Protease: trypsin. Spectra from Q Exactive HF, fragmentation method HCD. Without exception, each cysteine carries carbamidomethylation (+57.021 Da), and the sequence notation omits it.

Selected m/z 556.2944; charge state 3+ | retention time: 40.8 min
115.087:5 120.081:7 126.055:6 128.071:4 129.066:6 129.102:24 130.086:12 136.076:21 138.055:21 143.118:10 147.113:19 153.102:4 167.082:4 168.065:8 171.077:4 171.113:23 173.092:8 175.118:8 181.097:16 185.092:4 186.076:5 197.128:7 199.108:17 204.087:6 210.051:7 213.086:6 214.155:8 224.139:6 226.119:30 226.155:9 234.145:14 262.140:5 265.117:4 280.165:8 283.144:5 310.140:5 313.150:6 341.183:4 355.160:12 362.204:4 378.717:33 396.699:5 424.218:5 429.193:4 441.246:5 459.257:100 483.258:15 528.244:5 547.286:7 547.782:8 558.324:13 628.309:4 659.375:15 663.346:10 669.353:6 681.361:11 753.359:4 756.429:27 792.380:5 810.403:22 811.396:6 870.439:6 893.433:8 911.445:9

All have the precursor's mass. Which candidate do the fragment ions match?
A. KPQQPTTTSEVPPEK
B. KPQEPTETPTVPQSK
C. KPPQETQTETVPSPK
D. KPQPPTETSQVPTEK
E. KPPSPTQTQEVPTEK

KPQEPTETPTVPQSK, listed as B. b and y ions matched: 2 for A, 14 for B, 4 for C, 3 for D and 4 for E.

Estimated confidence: almost certain, 99%
Interpreted peaks: 459.257 y4, 378.717 y7++, 226.119 internal-PQ, 756.429 y7, 129.102 y1-H2O, 171.113 internal-PT-CO, 810.403 b7, 147.113 y1, 199.108 internal-PT, 181.097 internal-PT-H2O, 483.258 b4, 659.375 y6, 234.145 y2, 558.324 y5, 355.160 internal-PQE, 130.086 y1-NH3, 681.361 b6, 663.346 b6-H2O, 911.445 b8, 226.155 b2, 173.092 y3-NH3++, 893.433 b8-H2O, 197.128 internal-VP, 313.150 internal-PQS, 441.246 y4-H2O, 792.380 b7-H2O, 396.699 b7-H2O++, 341.183 b6++, 362.204 y3